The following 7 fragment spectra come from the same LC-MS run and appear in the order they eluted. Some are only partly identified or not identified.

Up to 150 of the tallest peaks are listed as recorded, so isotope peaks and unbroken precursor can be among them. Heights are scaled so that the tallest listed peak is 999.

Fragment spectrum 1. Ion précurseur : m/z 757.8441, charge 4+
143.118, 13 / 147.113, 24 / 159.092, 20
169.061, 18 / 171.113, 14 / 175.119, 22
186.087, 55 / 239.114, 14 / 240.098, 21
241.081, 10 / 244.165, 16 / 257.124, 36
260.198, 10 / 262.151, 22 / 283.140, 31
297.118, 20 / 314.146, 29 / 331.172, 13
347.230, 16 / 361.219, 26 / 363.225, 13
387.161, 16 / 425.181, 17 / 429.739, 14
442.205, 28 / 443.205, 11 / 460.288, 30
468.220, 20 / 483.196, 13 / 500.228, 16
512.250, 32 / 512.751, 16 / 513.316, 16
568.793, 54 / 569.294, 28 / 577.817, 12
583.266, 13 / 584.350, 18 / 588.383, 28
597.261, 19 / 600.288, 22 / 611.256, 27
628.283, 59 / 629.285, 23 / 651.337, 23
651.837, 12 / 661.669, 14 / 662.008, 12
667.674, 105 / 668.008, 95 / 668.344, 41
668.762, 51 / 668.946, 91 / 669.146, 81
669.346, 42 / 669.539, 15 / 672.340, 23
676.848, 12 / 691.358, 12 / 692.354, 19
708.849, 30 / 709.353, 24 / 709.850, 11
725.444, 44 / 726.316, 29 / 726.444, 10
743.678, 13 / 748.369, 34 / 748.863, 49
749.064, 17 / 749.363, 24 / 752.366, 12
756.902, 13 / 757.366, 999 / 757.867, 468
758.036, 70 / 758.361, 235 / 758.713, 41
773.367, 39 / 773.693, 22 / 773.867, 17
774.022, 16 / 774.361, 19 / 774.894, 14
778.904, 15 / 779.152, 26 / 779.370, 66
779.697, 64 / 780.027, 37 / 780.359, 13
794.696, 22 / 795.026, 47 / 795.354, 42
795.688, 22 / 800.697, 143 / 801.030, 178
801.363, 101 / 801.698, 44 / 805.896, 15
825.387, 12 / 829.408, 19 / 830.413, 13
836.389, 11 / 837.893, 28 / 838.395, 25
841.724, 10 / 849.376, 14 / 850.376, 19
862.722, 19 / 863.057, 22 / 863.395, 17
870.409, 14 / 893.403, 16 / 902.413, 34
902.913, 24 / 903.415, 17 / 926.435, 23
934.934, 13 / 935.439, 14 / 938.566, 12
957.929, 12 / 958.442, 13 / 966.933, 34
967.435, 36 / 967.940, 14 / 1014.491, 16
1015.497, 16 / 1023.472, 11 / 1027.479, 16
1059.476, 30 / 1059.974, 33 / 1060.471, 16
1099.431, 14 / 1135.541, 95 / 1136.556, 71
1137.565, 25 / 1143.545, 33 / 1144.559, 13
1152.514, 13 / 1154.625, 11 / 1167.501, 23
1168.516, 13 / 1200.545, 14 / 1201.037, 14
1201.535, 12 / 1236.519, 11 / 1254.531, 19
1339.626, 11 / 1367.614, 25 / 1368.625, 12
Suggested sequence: GQQQWPGQGQEEEEDM[Oxidation]SENVHKVVSR at M+1, probability 0.98
Fragment matches:
y1	175.119
y2	262.151
y3	361.219
y4	460.288
y5	588.383
y6	725.444
y6(2+)	363.225
y10	1154.625
y10(2+)	577.817
y11(2+)	651.337
y12(2+)	708.849
y13(2+)	773.367
y14(2+)	837.893
y15(2+)	902.413
y16(2+)	966.933
y18(2+)	1059.476
y21(2+)	1200.545
y21(3+)	800.697
y22(3+)	862.722
b2	186.087
b3	314.146
b4	442.205
b5	628.283
y12-CH4SO(2+)	676.848
y14-CH4SO(2+)	805.896
y15-CH4SO(2+)	870.409
y16-CH4SO(2+)	934.934
y16-H2O(2+)	957.929
y18-CH4SO(2+)	1027.479
b2-NH3	169.061
b3-NH3	297.118
b4-NH3	425.181
b5-NH3	611.256
a5	600.288
PGQ internal	283.140
QQW internal	443.205
PGQGQ internal	468.220
PGQGQE internal	597.261
W immonium	159.092
b5 isotope	629.285
y11(2+) isotope	651.837
y12(2+) isotope	709.353
y12(2+) 2nd isotope	709.850
y6 isotope	726.444
y13(2+) isotope	773.867
y13(2+) 2nd isotope	774.361
y21(3+) isotope	801.030
y21(3+) 2nd isotope	801.363
y21(3+) 3rd isotope	801.698
y14(2+) isotope	838.395
y22(3+) isotope	863.057
y22(3+) 2nd isotope	863.395
y15(2+) isotope	902.913
y15(2+) 2nd isotope	903.415
y16-CH4SO(2+) isotope	935.439
y16(2+) isotope	967.435
y16(2+) 2nd isotope	967.940
y18(2+) isotope	1059.974
y18(2+) 2nd isotope	1060.471
y21(2+) isotope	1201.037
y21(2+) 2nd isotope	1201.535

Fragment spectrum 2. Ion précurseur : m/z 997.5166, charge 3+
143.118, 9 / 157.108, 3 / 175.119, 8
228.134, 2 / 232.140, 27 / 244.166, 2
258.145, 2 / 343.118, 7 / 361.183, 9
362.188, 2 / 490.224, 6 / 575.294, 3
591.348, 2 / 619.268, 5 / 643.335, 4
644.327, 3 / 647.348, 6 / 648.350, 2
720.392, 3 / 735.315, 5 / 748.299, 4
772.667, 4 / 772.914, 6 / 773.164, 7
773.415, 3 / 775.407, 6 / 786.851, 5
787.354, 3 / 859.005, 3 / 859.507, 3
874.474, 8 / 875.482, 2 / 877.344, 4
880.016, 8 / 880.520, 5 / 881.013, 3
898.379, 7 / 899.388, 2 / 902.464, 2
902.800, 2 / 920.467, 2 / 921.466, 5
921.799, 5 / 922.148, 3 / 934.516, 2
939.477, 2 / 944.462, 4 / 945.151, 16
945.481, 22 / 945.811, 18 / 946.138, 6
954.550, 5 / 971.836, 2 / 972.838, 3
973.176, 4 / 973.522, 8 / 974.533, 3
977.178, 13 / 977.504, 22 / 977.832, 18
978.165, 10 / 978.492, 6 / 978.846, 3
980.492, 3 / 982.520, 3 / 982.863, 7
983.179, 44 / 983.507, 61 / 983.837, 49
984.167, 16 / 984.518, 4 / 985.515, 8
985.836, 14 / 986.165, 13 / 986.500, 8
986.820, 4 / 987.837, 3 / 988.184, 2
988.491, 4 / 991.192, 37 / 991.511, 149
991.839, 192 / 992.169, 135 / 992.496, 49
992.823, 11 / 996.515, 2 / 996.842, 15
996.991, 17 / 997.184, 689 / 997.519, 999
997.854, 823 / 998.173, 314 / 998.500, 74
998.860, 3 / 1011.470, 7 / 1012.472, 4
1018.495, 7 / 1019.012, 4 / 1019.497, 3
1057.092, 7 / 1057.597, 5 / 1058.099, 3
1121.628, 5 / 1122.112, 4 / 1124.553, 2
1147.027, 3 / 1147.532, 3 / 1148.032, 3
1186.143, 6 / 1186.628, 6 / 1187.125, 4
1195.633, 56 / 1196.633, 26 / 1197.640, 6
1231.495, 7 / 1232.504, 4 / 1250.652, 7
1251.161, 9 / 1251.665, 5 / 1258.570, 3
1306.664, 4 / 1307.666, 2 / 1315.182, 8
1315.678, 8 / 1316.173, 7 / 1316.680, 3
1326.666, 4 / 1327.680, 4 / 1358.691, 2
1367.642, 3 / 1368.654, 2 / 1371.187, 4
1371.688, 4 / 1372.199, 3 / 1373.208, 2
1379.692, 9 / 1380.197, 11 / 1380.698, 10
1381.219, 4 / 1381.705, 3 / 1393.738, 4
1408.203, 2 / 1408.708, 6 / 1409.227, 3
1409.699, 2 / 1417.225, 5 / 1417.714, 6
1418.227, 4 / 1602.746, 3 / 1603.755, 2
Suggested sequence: VQGPFGVIRPPLRGQRPQEEEEEEGR at M+1, probability 0.90
Fragment matches:
y1	175.119
y2	232.140
y3	361.183
y4	490.224
y5	619.268
y6	748.299
y7	877.344
y10	1231.495
y13(2+)	786.851
y17(2+)	1018.495
y23(3+)	902.464
y24(3+)	921.466
b2	228.134
b9	954.550
b16(2+)	880.016
b19(2+)	1057.092
b20(2+)	1121.628
b21(2+)	1186.143
b22(2+)	1250.652
b23(2+)	1315.182
b24(2+)	1379.692
b25(2+)	1408.203
y1-H2O	157.108
b23-NH3(2+)	1306.664
b24-NH3(2+)	1371.187
prec-H2O(3+)	991.192
prec-NH3(3+)	991.511
prec(3+)	997.184
y3 isotope	362.188
y13(2+) isotope	787.354
b16(2+) isotope	880.520
y23(3+) isotope	902.800
y24(3+) isotope	921.799
prec-NH3(3+) isotope	991.839
prec-NH3(3+) 2nd isotope	992.169
prec-NH3(3+) 3rd isotope	992.496
prec(3+) isotope	997.519
prec(3+) 2nd isotope	997.854
b19(2+) isotope	1057.597
b19(2+) 2nd isotope	1058.099
y10 isotope	1232.504
b22(2+) isotope	1251.161
b22(2+) 2nd isotope	1251.665
b23(2+) isotope	1315.678
b23(2+) 2nd isotope	1316.173
b23(2+) 3rd isotope	1316.680
b24-NH3(2+) isotope	1371.688
b24-NH3(2+) 2nd isotope	1372.199
b24(2+) isotope	1380.197
b24(2+) 2nd isotope	1380.698
b25(2+) isotope	1408.708

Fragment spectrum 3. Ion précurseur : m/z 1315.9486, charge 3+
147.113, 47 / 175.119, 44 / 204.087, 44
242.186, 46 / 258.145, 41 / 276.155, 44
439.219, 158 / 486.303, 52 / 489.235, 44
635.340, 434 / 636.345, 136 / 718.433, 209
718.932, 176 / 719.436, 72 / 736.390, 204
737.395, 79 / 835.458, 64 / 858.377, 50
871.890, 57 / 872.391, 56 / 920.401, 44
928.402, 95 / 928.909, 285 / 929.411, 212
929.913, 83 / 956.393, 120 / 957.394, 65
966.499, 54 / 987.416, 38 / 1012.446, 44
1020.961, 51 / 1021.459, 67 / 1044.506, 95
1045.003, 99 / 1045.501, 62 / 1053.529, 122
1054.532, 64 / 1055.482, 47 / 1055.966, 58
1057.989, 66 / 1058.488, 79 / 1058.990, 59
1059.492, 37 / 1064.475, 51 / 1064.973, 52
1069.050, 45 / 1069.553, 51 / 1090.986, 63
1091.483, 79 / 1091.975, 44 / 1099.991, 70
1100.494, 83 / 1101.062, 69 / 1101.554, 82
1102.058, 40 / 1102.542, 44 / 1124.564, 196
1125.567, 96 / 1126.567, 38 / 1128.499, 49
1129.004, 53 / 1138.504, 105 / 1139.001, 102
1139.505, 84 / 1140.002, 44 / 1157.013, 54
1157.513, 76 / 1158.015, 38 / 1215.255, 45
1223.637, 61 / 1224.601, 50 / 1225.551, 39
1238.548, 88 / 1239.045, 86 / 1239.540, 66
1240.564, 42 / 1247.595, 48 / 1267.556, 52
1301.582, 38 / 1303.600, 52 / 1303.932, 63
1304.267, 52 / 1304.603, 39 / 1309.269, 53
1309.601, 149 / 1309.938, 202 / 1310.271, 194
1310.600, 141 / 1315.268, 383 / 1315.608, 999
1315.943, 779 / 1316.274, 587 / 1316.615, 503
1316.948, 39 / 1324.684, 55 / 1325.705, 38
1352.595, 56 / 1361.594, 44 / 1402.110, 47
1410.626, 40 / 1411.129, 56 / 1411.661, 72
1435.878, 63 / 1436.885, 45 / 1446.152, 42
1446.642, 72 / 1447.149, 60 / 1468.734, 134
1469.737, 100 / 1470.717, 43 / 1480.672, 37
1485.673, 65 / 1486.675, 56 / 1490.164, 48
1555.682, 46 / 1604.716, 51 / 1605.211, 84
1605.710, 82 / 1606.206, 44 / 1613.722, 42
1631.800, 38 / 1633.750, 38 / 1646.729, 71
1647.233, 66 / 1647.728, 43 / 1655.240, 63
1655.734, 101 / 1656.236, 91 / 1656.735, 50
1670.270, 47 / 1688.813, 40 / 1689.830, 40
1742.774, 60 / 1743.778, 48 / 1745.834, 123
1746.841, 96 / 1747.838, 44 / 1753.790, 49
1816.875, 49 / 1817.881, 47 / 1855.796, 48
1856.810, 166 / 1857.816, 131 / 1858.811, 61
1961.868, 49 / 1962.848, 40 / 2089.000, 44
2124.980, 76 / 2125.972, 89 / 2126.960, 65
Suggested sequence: LGYSGEGGHENRVEGAENPSSAGGYGSTVASMVTPVYEK at M+2, probability 0.99
Fragment matches:
y1	147.113
y2	276.155
y3	439.219
y5	635.340
y6	736.390
y7	835.458
y8	966.499
y9	1053.529
y10	1124.564
y11	1223.637
y12	1324.684
y14	1468.734
y15	1631.800
y16	1688.813
y17	1745.834
y18	1816.875
y21(2+)	1044.506
b9	858.377
b10	987.416
b14	1485.673
b16	1613.722
b17	1742.774
b17(2+)	871.890
b18	1856.810
b18(2+)	928.909
b20(2+)	1020.961
b21(2+)	1064.475
b22(2+)	1099.991
b23(2+)	1128.499
b24(2+)	1157.013
b25(2+)	1238.548
b29(2+)	1410.626
b30(2+)	1446.152
b33(2+)	1604.716
b34(2+)	1655.240
y2-H2O	258.145
y35-NH3(2+)	1753.790
b18-NH3(2+)	920.401
b20-NH3(2+)	1012.446
b21-NH3(2+)	1055.966
b22-H2O(2+)	1090.986
b28-NH3(2+)	1352.595
b31-H2O(2+)	1480.672
b34-NH3(2+)	1646.729
prec-H2O(3+)	1309.269
prec-NH3(3+)	1309.601
prec(3+)	1315.268
PVYE internal	489.235
y5 isotope	636.345
y6 isotope	737.395
b17(2+) isotope	872.391
b18(2+) isotope	929.411
b18(2+) 2nd isotope	929.913
b20(2+) isotope	1021.459
y21(2+) isotope	1045.003
y21(2+) 2nd isotope	1045.501
y9 isotope	1054.532
b21(2+) isotope	1064.973
b22-H2O(2+) isotope	1091.483
b22(2+) isotope	1100.494
y10 isotope	1125.567
y10 2nd isotope	1126.567
b23(2+) isotope	1129.004
b24(2+) isotope	1157.513
b24(2+) 2nd isotope	1158.015
b25(2+) isotope	1239.045
b25(2+) 2nd isotope	1239.540
prec-NH3(3+) isotope	1309.938
prec-NH3(3+) 2nd isotope	1310.271
prec-NH3(3+) 3rd isotope	1310.600
prec(3+) isotope	1315.608
prec(3+) 2nd isotope	1315.943
prec(3+) 3rd isotope	1316.274
b29(2+) isotope	1411.129
b30(2+) isotope	1446.642
b30(2+) 2nd isotope	1447.149
y14 isotope	1469.737
b14 isotope	1486.675
b33(2+) isotope	1605.211
b33(2+) 2nd isotope	1605.710
b33(2+) 3rd isotope	1606.206
b34-NH3(2+) isotope	1647.233
b34-NH3(2+) 2nd isotope	1647.728
b34(2+) isotope	1655.734
b34(2+) 2nd isotope	1656.236
b34(2+) 3rd isotope	1656.735
y16 isotope	1689.830
b17 isotope	1743.778
y17 isotope	1746.841
y17 2nd isotope	1747.838
y18 isotope	1817.881
b18 isotope	1857.816
b18 2nd isotope	1858.811

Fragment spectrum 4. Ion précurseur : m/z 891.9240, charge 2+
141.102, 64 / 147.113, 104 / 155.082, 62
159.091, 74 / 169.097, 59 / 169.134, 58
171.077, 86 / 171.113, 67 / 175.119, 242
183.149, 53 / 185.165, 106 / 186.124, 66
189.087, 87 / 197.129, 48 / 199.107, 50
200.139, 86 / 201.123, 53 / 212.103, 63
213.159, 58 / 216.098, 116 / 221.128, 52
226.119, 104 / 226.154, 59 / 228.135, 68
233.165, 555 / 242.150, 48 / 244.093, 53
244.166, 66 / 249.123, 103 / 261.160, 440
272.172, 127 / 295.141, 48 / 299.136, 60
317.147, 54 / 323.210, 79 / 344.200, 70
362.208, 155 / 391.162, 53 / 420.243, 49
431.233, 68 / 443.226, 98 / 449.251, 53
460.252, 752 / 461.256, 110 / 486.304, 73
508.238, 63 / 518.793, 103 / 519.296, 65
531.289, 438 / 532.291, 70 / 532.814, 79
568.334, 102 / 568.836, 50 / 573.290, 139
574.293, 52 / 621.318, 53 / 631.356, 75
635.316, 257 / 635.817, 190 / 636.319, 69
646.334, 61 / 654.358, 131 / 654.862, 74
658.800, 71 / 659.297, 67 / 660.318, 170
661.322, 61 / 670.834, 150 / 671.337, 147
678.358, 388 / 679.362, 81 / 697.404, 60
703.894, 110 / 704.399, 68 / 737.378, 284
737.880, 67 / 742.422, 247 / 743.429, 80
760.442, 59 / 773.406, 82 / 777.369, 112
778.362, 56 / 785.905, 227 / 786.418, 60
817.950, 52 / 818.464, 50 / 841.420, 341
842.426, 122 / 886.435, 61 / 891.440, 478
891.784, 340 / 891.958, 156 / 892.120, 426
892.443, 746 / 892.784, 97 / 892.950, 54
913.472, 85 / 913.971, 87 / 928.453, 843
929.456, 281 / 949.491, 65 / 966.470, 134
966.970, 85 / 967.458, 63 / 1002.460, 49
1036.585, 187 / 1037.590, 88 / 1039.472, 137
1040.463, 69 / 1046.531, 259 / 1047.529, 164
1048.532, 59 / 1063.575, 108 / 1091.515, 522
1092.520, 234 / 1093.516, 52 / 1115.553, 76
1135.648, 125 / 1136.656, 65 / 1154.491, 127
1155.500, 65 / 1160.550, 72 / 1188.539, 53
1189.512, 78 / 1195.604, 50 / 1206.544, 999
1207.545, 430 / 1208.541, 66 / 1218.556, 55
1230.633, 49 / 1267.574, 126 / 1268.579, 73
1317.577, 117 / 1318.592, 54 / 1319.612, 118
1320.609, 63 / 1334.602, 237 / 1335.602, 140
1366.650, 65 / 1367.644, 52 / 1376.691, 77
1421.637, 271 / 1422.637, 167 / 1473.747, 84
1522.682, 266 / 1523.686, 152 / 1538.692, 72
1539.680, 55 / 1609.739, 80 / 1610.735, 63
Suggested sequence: LFTSQN[Deamidated]YSYFAPTSR, probability 0.99
Fragment matches:
y1	175.119
y4	460.252
y5	531.289
y6	678.358
y7	841.420
y8	928.453
y9	1091.515
y10	1206.544
y11	1334.602
y12	1421.637
y13	1522.682
b2	261.160
b3	362.208
y4-NH3	443.226
y10-H2O	1188.539
y10-NH3	1189.512
y11-NH3	1317.577
y11-H2O(2+)	658.800
b3-H2O	344.200
b4-H2O	431.233
a2	233.165
AP-CO internal	141.102
AP internal	169.097
TS-H2O internal	171.077
PT-CO internal	171.113
TS internal	189.087
PT internal	199.107
SQ internal	216.098
FT-CO internal	221.128
QN[Deamidated] internal	244.093
FT internal	249.123
TSQ-H2O internal	299.136
TSQ internal	317.147
y4 isotope	461.256
y5 isotope	532.291
y11-H2O(2+) isotope	659.297
y6 isotope	679.362
y7 isotope	842.426
y8 isotope	929.456
y9 isotope	1092.520
y9 2nd isotope	1093.516
y10 isotope	1207.545
y10 2nd isotope	1208.541
y11 isotope	1335.602
y12 isotope	1422.637
y13 isotope	1523.686

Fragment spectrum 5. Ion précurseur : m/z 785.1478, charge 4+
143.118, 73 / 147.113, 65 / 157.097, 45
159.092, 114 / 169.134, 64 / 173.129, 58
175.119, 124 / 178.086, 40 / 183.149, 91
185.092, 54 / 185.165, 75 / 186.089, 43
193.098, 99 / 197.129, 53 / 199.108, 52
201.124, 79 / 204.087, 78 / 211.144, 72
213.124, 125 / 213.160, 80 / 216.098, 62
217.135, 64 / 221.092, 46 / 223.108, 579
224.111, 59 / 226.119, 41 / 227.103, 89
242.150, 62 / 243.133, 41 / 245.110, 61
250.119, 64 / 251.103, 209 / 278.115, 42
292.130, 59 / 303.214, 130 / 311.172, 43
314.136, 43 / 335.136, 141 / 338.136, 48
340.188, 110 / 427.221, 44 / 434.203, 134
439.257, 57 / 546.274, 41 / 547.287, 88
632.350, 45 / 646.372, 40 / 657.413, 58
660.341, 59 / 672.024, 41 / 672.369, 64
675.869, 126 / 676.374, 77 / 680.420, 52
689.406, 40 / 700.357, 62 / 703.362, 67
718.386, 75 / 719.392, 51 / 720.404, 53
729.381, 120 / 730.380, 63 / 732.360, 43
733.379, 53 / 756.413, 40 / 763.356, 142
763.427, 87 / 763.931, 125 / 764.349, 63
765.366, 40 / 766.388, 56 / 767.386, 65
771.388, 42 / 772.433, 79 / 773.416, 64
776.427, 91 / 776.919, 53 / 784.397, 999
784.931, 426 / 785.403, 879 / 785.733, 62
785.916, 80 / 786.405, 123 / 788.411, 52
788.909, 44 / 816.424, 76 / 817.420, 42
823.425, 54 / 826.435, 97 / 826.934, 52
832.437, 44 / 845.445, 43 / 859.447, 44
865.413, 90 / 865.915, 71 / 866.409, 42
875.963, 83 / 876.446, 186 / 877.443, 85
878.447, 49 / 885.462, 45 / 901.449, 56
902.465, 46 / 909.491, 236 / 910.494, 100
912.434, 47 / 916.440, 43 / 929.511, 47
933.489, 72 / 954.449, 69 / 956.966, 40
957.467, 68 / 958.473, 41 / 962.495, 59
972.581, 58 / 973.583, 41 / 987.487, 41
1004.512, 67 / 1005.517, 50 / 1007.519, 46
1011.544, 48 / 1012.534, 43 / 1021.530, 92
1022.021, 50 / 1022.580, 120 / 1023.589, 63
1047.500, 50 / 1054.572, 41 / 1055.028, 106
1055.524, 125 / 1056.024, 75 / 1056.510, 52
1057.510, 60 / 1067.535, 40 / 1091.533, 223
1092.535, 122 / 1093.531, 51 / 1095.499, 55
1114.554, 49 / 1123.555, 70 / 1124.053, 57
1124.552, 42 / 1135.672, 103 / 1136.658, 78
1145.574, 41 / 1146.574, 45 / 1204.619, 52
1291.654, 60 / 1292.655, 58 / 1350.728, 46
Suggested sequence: SYSPELIVHPVLEESYSISQLSEEDKR at M+3, probability 0.99
Fragment matches:
y1	175.119
y2	303.214
y4	547.287
y5(3+)	226.119
y6	763.356
y7	876.446
y8	1004.512
y9	1091.533
y9(2+)	546.274
y10	1204.619
y11	1291.654
y13(2+)	771.388
y16(2+)	956.966
y18(2+)	1055.028
y19(2+)	1123.555
b2	251.103
b3	338.136
b26(3+)	987.487
y19-H2O(2+)	1114.554
b14-H2O(2+)	788.411
a2	223.108
prec(4+)	784.397
SPE internal	314.136
PEL internal	340.188
SPEL internal	427.221
PVLE internal	439.257
a2 isotope	224.111
b14-H2O(2+) isotope	788.909
y7 isotope	877.443
y7 2nd isotope	878.447
y16(2+) isotope	957.467
y8 isotope	1005.517
y18(2+) isotope	1055.524
y18(2+) 2nd isotope	1056.024
y9 isotope	1092.535
y9 2nd isotope	1093.531
y19(2+) isotope	1124.053
y19(2+) 2nd isotope	1124.552
y11 isotope	1292.655

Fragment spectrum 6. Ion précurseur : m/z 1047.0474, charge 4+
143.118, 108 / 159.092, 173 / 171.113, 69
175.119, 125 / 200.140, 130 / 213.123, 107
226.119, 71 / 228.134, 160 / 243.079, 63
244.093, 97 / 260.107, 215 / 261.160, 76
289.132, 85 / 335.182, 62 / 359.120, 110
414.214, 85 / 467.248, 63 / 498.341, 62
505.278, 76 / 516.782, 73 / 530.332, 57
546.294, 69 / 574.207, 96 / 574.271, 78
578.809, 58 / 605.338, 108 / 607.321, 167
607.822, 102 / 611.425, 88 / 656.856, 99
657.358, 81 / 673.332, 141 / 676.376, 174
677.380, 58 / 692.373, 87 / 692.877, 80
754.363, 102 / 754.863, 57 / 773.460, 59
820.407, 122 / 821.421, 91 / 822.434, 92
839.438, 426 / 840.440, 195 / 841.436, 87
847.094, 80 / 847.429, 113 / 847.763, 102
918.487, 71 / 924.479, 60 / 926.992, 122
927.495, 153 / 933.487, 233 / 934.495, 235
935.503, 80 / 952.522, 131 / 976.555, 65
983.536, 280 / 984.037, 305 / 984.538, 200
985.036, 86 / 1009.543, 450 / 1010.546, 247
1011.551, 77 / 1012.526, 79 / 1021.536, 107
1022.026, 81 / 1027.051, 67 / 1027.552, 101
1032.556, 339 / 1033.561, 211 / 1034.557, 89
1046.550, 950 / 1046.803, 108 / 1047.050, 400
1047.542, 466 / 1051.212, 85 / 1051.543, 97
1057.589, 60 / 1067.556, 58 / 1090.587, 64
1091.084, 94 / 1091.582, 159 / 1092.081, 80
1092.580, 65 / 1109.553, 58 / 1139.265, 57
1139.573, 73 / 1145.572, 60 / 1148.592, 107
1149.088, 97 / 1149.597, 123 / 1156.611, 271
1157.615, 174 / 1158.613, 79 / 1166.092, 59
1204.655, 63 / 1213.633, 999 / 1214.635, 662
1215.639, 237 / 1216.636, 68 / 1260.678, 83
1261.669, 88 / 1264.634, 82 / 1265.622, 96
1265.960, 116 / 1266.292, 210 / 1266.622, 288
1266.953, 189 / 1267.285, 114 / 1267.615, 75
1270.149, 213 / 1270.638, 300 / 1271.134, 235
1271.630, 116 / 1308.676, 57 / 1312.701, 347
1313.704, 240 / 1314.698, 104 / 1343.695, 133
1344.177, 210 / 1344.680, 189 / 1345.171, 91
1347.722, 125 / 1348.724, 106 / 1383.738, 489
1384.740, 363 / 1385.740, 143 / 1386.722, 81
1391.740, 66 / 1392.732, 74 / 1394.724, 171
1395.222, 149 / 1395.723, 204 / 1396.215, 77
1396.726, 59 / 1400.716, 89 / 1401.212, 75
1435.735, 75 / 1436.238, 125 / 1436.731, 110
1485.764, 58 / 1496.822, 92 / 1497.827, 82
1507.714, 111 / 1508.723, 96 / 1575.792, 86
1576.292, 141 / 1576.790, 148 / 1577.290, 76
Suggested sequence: VC[Carbamidomethyl]KGEVFIVPAGHPFTILSQDQDFIAVGFGIYATNSKR at M+3, probability 0.98
Fragment matches:
y1	175.119
y5	605.338
y6	676.376
y7	839.438
y8	952.522
y9	1009.543
y9(2+)	505.278
y10	1156.611
y10(2+)	578.809
y11	1213.633
y11(2+)	607.321
y12	1312.701
y12(2+)	656.856
y13	1383.738
y13(2+)	692.373
y14	1496.822
b2	260.107
b5	574.271
b6	673.332
b7	820.407
b8	933.487
b8(2+)	467.248
b9	1032.556
b9(2+)	516.782
b13	1394.724
b17(2+)	926.992
b18(2+)	983.536
b19(2+)	1027.051
b20(2+)	1091.084
b21(2+)	1148.592
b23(2+)	1270.149
b23(3+)	847.094
b26(2+)	1435.735
y7-H2O	821.421
b17-NH3(2+)	918.487
AV-CO internal	143.118
AV internal	171.113
PAG internal	226.119
AVG internal	228.134
QD internal	244.093
FI internal	261.160
C[Carbamidomethyl]K internal	289.132
DQD internal	359.120
y11(2+) isotope	607.822
y12(2+) isotope	657.358
y6 isotope	677.380
y13(2+) isotope	692.877
y7 isotope	840.440
y7 2nd isotope	841.436
b23(3+) isotope	847.429
b23(3+) 2nd isotope	847.763
b17(2+) isotope	927.495
b8 isotope	934.495
b8 2nd isotope	935.503
b18(2+) isotope	984.037
b18(2+) 2nd isotope	984.538
b18(2+) 3rd isotope	985.036
y9 isotope	1010.546
y9 2nd isotope	1011.551
b19(2+) isotope	1027.552
b9 isotope	1033.561
b9 2nd isotope	1034.557
b20(2+) isotope	1091.582
b20(2+) 2nd isotope	1092.081
b20(2+) 3rd isotope	1092.580
b21(2+) isotope	1149.088
b21(2+) 2nd isotope	1149.597
y10 isotope	1157.615
y10 2nd isotope	1158.613
y11 isotope	1214.635
y11 2nd isotope	1215.639
y11 3rd isotope	1216.636
y12 isotope	1313.704
y12 2nd isotope	1314.698
y13 isotope	1384.740
y13 2nd isotope	1385.740
b13 isotope	1395.723
b13 2nd isotope	1396.726
b26(2+) isotope	1436.238
b26(2+) 2nd isotope	1436.731
y14 isotope	1497.827

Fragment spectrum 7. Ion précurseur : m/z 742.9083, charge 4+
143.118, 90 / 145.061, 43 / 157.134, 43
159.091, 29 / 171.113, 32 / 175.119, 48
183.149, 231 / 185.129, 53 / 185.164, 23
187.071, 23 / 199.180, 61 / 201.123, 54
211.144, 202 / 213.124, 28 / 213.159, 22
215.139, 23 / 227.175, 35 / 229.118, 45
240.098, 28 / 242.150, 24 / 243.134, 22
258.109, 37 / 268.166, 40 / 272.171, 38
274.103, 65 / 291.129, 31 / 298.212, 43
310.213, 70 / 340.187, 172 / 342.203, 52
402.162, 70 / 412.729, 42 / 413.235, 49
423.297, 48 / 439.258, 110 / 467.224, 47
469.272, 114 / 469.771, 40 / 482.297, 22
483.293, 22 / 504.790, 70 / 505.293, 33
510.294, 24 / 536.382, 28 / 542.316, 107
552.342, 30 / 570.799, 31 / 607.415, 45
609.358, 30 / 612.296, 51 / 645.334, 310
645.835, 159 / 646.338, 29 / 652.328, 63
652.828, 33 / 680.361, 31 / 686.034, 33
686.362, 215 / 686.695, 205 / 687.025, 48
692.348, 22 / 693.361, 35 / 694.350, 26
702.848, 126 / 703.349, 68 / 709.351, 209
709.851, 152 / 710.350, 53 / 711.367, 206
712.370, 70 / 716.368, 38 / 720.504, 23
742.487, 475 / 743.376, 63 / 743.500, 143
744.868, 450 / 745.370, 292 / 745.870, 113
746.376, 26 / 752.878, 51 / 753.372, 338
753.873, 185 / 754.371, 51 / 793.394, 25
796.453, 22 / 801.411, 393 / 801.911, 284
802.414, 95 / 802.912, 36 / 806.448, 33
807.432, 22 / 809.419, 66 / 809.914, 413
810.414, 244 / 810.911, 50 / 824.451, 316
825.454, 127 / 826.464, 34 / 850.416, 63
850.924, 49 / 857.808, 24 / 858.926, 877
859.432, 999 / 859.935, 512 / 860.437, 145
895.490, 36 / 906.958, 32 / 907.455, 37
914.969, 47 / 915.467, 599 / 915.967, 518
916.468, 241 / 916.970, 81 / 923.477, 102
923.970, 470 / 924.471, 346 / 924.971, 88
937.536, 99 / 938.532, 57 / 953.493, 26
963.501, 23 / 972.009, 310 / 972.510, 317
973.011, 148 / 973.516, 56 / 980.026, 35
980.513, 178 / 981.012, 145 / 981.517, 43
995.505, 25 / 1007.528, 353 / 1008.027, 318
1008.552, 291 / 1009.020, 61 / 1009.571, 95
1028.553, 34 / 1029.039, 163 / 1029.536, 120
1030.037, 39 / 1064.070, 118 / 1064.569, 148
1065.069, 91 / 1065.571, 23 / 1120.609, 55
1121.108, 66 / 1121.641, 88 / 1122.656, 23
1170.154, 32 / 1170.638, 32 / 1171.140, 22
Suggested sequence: no reliable match

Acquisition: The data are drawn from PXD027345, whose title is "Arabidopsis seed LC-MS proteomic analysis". This sample is of Arabidopsis thaliana origin. Freeze-dried seeds extracted in Tris/sucrose/KCl/MgCl2 buffer with cycloheximide and chloramphenicol; chloroform/methanol precipitation; tryptic digest; Oasis HLB SPE cleanup; nanoAcquity 2-D UPLC coupled to Q Exactive HF. Sample conditions: strain: Columbia-0; material: germinating seeds; genotype: wild type; extract: total protein, chloroform/methanol precipitation, tryptic digest. The protease here was trypsin. Note that the data were acquired on Q Exactive HF with HCD fragmentation.